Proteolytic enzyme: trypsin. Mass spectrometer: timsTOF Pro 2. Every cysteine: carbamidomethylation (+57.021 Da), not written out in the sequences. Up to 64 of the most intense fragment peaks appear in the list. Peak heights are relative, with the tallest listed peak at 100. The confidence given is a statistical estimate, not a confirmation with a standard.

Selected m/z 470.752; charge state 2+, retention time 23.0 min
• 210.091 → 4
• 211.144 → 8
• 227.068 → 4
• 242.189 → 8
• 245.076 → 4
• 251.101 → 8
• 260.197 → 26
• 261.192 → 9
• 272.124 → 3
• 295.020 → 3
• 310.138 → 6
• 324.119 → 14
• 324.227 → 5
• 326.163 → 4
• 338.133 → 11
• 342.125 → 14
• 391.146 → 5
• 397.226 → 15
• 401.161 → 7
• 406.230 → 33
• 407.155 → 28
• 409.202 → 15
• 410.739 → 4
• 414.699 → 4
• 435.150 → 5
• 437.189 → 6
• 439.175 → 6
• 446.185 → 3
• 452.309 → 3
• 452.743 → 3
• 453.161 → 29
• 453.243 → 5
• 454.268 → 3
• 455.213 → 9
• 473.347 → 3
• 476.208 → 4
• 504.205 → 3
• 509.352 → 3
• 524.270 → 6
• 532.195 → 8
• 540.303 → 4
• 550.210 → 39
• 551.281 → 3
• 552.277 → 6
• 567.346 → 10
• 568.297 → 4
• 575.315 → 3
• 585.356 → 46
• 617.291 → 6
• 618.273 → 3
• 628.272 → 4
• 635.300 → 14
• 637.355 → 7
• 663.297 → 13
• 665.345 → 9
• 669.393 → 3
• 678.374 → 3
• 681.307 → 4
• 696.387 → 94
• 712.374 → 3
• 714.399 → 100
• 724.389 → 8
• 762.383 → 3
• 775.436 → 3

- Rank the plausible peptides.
  EPEDPILK
Est. probability: 98%

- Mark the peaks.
  - int PI, 211.144
- int ED, 245.076
- y2, 260.197
- int PIL, 324.227
- b3-H2O, 338.133
- y7-H2O++, 397.226
- y7++, 406.230
- b4-H2O, 453.161
- int EDPI, 455.213
- b5-H2O, 550.210
- y5-H2O, 567.346
- y5, 585.356
- b6-H2O, 663.297
- int PEDPIL, 665.345
- b6, 681.307
- y6-H2O, 696.387
- y6, 714.399

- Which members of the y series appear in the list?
  y2, y5, y6 and y7.

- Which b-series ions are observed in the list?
  b6.

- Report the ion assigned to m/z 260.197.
  m/z 260.197 is labelled y2, which refers to the last 2 residues (LK), charge 1+.